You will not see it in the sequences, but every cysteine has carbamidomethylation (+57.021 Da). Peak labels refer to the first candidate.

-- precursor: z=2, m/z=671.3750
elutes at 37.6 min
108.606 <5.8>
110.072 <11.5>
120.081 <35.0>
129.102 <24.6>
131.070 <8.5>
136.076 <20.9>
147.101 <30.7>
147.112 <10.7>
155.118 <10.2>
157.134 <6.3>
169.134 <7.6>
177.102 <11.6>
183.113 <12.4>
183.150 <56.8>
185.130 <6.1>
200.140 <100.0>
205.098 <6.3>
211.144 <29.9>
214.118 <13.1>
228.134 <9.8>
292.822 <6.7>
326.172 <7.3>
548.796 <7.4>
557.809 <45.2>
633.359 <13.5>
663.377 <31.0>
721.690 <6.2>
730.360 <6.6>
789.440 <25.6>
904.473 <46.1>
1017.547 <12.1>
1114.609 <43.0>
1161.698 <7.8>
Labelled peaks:
y1	147.112
y6	633.359
y8	789.440
y9	904.473
y10	1017.547
y11	1114.609
y11²⁺	557.809
b2	228.134
y1-H2O	129.102
a2	200.140
IP-CO internal	183.150
IP internal	211.144
PLD internal	326.172
Plausible peptides:
1. NIPLDGVSAQSIK (high)
Modifications: none | Precursor mass error: +4.1 ppm | Backbone bonds with an ion: 6 of 12 | Stretches of unproven order: N1-I2, G6-V7, S8-I12

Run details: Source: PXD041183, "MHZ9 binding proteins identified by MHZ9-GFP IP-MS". Taxon: Oryza sativa. Experimental condition: material: etiolated seedlings; treatment: ethylene; dose: 10 μL/L; time: 8 h ethylene, 2-day-old seedlings; extract: GFP-Trap immunoprecipitation. The digesting enzyme was trypsin. For these measurements the instrument was Q Exactive.